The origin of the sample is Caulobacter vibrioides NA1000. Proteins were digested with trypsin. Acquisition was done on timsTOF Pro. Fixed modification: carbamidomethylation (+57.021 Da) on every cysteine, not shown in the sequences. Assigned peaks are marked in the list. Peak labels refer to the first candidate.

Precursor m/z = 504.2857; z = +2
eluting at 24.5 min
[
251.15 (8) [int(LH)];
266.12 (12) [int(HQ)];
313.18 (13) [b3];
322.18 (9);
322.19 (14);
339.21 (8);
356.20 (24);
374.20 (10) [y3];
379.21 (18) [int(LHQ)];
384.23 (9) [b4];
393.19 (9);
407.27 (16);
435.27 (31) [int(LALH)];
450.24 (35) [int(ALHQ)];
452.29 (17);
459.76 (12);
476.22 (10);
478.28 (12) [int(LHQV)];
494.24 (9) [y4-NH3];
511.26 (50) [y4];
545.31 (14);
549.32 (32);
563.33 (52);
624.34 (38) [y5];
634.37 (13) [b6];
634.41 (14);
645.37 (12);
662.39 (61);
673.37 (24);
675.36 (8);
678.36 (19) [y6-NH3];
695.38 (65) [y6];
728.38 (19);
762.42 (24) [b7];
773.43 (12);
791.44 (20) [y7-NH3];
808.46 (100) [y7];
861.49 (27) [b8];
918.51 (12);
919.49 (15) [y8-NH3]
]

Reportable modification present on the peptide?
The answer is no.

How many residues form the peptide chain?
Number of residues: 9.

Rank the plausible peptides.
* AQLALHQVQ, 0.99

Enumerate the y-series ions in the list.
y3, y4, y5, y6 and y7.

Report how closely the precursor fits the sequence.
Computed m/z 504.2853, giving +0.9 ppm error.

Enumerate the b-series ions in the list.
b3, b4, b6, b7 and b8.

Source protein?
Multidrug resistance efflux pump (CCNA_02174, A0A0H3CA08), residues 116 to 124.